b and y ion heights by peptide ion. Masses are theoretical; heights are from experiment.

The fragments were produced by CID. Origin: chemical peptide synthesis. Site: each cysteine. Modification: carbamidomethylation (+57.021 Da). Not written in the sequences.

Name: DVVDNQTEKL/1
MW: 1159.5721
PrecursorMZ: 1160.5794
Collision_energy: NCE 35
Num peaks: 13
389.239 3 y3
429.198 3 b4
490.287 14 y4
543.241 6 b5
618.346 8 y5
671.299 23 b6
732.389 100 y6
772.347 22 b7
847.416 37 y7
901.390 34 b8
946.484 33 y8
1029.485 10 b9
1045.552 63 y9

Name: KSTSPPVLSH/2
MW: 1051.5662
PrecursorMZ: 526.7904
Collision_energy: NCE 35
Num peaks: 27
156.077 43 y1
216.134 4 b2
243.109 25 y2
251.137 3 b5++
276.661 3 y5++
299.663 5 b6++
317.182 5 b3
325.187 7 y6++
349.198 5 b7++
356.193 15 y3
368.703 15 y7++
404.214 12 b4
405.740 8 b8++
419.227 7 y8++
449.256 14 b9++
455.261 20 y4
462.743 25 y9++
501.267 19 b5
552.314 10 y5
598.320 11 b6
649.367 48 y6
697.388 12 b7
736.399 12 y7
810.472 29 b8
837.446 16 y8
897.504 100 b9
924.479 45 y9

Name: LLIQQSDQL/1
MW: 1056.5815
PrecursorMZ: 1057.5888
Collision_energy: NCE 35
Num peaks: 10
340.259 1 b3
468.318 7 b4
590.278 19 y5
596.377 22 b5
683.409 25 b6
718.337 35 y6
798.436 53 b7
831.421 30 y7
926.494 100 b8
944.505 6 y8

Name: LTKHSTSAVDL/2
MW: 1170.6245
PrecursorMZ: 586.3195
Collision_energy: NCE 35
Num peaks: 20
215.139 3 b2
247.129 8 y2
413.725 5 b8++
417.234 3 y4
463.259 34 b9++
479.254 9 y9++
480.293 4 b4
504.266 6 y5
520.772 100 b10++
529.777 18 y10++
567.325 8 b5
605.314 1 y6
668.373 5 b6
692.346 2 y7
755.405 5 b7
826.442 8 b8
829.405 7 y8
925.510 18 b9
957.500 4 y9
1040.537 2 b10

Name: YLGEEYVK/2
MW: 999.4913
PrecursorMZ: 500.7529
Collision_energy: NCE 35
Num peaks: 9
277.155 26 b2
334.176 1 b3
409.245 1 y3
463.219 1 b4
538.287 3 y4
667.330 2 y5
724.351 100 y6
837.435 6 y7
854.393 3 b7

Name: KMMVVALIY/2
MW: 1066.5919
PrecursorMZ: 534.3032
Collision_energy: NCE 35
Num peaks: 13
182.081 35 y1
295.165 34 y2
387.224 19 b7++
391.183 2 b3
408.249 6 y3
443.766 80 b8++
479.286 23 y4
490.252 13 b4
578.355 6 y5
589.320 28 b5
660.357 13 b6
773.441 81 b7
886.525 100 b8

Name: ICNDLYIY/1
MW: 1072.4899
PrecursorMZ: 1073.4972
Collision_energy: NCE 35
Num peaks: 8
388.165 2 b3
458.229 7 y3
503.192 18 b4
571.313 5 y4
616.276 14 b5
779.339 74 b6
800.383 1 y6
892.423 100 b7

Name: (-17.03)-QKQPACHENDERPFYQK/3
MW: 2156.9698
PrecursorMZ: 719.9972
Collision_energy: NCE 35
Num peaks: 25
240.134 4 b2
368.193 4 b3
419.732 4 y6++
484.253 22 y7++
536.283 2 b5
596.246 2 b10++
598.788 3 y9++
663.310 4 y10++
682.356 4 y5
696.313 2 b6
731.839 5 y11++
738.818 2 b12++
811.854 8 y12++
833.372 3 b7
838.457 2 y6
847.373 6 y13++
860.878 2 b14++
895.899 100 y14++
942.410 12 b15++
959.929 2 y15++
962.415 2 b8
967.500 5 y7
1006.439 20 b16++
1191.485 12 b10
1196.569 1 y9

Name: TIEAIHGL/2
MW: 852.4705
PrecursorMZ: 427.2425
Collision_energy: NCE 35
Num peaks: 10
215.139 31 b2
326.182 4 y3
344.182 5 b3
361.695 5 b7++
376.719 2 y7++
415.219 3 b4
439.266 4 y4
510.303 12 y5
639.346 100 y6
722.383 2 b7

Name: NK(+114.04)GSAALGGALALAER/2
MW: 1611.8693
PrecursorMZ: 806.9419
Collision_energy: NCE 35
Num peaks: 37
304.162 5 y2
357.188 23 b2
375.199 14 y3
414.210 7 b3
435.725 2 b9++
471.244 1 b10++
488.283 18 y4
501.242 4 b4
521.306 2 y11++
556.825 2 y12++
559.320 24 y5
563.304 2 b12++
572.279 13 b5
600.341 1 y13++
619.846 2 b13++
643.316 19 b6
655.365 3 b14++
672.404 17 y6
719.886 1 b15++
743.441 13 y7
749.920 47 y15++
756.400 49 b7
800.462 16 y8
813.421 2 b8
857.484 100 y9
870.443 6 b9
941.480 11 b10
970.568 49 y10
1041.605 40 y11
1054.564 12 b11
1112.642 22 y12
1125.601 13 b12
1199.674 16 y13
1238.685 20 b13
1256.696 68 y14
1309.722 7 b14
1438.765 5 b15